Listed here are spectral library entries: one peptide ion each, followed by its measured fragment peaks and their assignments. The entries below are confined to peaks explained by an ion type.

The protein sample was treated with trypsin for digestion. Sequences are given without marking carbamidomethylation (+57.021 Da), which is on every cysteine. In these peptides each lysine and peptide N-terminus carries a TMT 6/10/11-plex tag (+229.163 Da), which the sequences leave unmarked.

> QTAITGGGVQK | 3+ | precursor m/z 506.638
115.048	6	int(GG)
141.065	7	int(TG-H2O)
157.097	15	int(GV)
159.075	35	int(TG)
228.133	8	int(VQ)
230.169	75	cleaved tag
244.156	7	y2-NH3^2+
330.230	22	a1
358.228	12	b1
376.274	52	y1
441.261	5	b2-H2O
459.276	40	b2
486.281	4	y8-NH3^2+
487.303	28	y2-NH3
502.319	14	a3
504.333	77	y2
512.297	7	b3-H2O
530.312	100	b3
603.400	14	y3
615.404	14	a4
643.396	51	b4
660.423	8	y4
700.421	7	y5-NH3
717.447	8	y5
744.445	18	b5
774.464	28	y6
783.448	6	b6-H2O
858.476	12	b7
875.508	12	y7
887.517	8	a8
915.503	34	b8
Posterior probability: 0.99

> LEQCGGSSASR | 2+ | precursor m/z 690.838
158.092	69	y1-NH3
175.117	56	y1
230.169	89	cleaved tag
343.254	50	b1
472.291	61	b2
600.350	78	b3
681.832	66	precursor-H2O^2+
760.399	39	b4
874.437	84	b6
909.384	100	y9
1038.416	68	y10
1206.565	33	b10
Posterior probability: 0.99

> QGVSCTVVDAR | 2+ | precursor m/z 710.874
133.043	12	imm. C(cam)
157.108	12	y1-H2O
158.091	46	y1-NH3
175.118	78	y1
187.072	8	int(DA)
187.106	11	int(VS)
215.101	5	int(VD)
229.129	12	y2-NH3
230.170	56	cleaved tag
246.155	100	y2
330.231	9	a1
349.119	6	int(SCT)
358.228	33	b1
415.246	18	b2
514.318	14	b3
601.342	6	b4
701.869	6	precursor-H2O^2+
702.361	16	precursor-NH3^2+
862.422	11	b6
907.429	16	y8
961.493	8	b7
1063.519	26	y10
1175.591	48	b9
Posterior probability: 0.99

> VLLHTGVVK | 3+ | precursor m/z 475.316
110.070	100	imm. H
157.098	2	int(GV)
159.075	9	int(TG)
230.169	60	cleaved tag
239.113	6	int(HT)
251.147	2	int(LH)
301.243	6	a1
329.238	20	b1
376.274	17	y1
388.252	3	b5-H2O^2+
397.260	5	b5^2+
414.326	5	a2
442.320	47	b2
527.409	16	a3
555.404	58	b3
574.410	7	y3
631.432	21	y4
732.481	16	y5
793.508	3	b5
Posterior probability: 0.99

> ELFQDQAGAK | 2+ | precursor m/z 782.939
120.079	11	imm. F
230.170	100	cleaved tag
331.220	9	a1
359.213	19	b1
376.276	20	y1
472.292	15	b2
504.335	10	y3
575.371	17	y4
619.365	22	b3
703.433	22	y5
747.422	11	b4
773.940	14	precursor-H2O^2+
774.435	27	precursor-H2O^2+ 13C
862.449	56	b5
946.515	11	y7
1061.550	13	b7
1093.584	9	y8
Posterior probability: 0.99

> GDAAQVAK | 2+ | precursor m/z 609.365
230.169	100	cleaved tag
376.275	11	y1
402.216	13	b2
447.310	8	y2
473.260	12	b3
516.296	5	a4
544.294	11	b4
546.380	5	y3
600.358	9	precursor-H2O^2+
672.351	32	b5
674.437	15	y4
745.479	6	y5
771.415	26	b6
816.510	18	y6
842.452	14	b7
Posterior probability: 0.99